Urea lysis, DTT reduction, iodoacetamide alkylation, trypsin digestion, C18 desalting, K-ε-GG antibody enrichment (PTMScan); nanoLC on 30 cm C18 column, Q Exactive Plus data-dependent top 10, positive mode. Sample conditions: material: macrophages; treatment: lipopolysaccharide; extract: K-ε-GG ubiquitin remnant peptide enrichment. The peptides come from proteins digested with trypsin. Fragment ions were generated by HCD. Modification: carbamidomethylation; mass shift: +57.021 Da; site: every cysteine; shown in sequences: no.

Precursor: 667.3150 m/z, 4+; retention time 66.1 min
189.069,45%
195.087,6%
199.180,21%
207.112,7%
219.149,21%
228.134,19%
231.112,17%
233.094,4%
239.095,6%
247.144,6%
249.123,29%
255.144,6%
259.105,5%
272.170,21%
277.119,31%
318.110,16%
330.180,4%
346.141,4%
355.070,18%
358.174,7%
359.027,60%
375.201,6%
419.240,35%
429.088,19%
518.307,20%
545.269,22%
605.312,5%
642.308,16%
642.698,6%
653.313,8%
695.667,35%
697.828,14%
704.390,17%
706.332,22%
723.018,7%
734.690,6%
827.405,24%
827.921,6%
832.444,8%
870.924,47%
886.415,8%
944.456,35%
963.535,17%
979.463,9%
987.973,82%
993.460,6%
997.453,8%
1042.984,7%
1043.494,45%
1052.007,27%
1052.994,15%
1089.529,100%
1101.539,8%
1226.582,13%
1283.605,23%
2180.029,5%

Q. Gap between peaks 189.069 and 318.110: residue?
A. The difference is 129.041, which corresponds to glutamate (E), residue mass 129.043.

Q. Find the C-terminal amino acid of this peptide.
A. Arginine [R].

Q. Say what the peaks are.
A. y8 (1089.529); y15^2 (987.973); y13^2 (870.924); y16-NH3^2 (1043.494); b2 (189.069); y14^2 (944.456); y3 (419.240); internal EF (277.119); internal EF-CO (249.123); y16^2 (1052.007); y12^2 (827.405); y10 (1283.605); y8^2 (545.269); y11^2 (706.332); internal FV-CO (219.149); y2 (272.170); y4 (518.307); internal VQ (228.134); y5 (704.390); y10^2 (642.308); b3 (318.110); y11-NH3^2 (697.828); y9 (1226.582); y15-NH3^2 (979.463); y6 (832.444); y17^2 (1101.539); y16-H2O^2 (1042.984); internal FV (247.144); internal GH (195.087); internal FVQ (375.201); y2-NH3 (255.144); y17^3 (734.690); internal EF-H2O (259.105)

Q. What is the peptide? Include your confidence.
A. GMEFVQSFSK(+114.04)QGHPCQWVFPR
Probability correct: 0.99

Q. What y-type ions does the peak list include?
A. y2, y3, y4, y5, y6, y8, y9, y10, y11, y12, y13, y14, y15, y16 and y17.

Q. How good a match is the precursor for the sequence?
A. Expected m/z 667.3152; deviation -0.4 ppm.

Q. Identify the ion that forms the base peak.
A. m/z 1089.529, ion y8, the last 8 residues (PCQWVFPR), charge 1+.